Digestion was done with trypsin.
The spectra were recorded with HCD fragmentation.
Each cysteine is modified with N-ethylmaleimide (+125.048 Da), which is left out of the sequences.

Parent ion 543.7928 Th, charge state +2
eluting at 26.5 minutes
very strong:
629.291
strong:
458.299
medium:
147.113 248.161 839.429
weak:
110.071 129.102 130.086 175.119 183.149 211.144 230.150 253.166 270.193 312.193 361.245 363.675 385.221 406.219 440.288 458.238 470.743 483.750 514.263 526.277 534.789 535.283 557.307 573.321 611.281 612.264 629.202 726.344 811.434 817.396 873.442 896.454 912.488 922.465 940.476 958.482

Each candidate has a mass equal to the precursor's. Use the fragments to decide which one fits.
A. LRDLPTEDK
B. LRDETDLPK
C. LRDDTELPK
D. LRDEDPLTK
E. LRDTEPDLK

LRDEDPLTK, labeled D.

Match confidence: almost certain
Matched peaks: {"129.10": "y1-H2O", "130.09": "y1-NH3", "147.11": "y1", "183.15": "internal PL-CO", "211.14": "internal PL", "230.15": "y2-H2O", "248.16": "y2", "253.17": "b2-NH3", "270.19": "b2", "312.19": "internal PLT", "361.25": "y3", "363.68": "b6^2", "385.22": "b3", "440.29": "y4-H2O", "458.30": "y4", "470.74": "b8^2", "514.26": "b4", "534.79": "parent-H2O^2", "535.28": "parent-NH3^2", "573.32": "y5", "611.28": "b5-H2O", "612.26": "b5-NH3", "629.29": "b5", "726.34": "b6", "811.43": "a7", "817.40": "y7", "839.43": "b7", "922.47": "b8-H2O", "940.48": "b8"}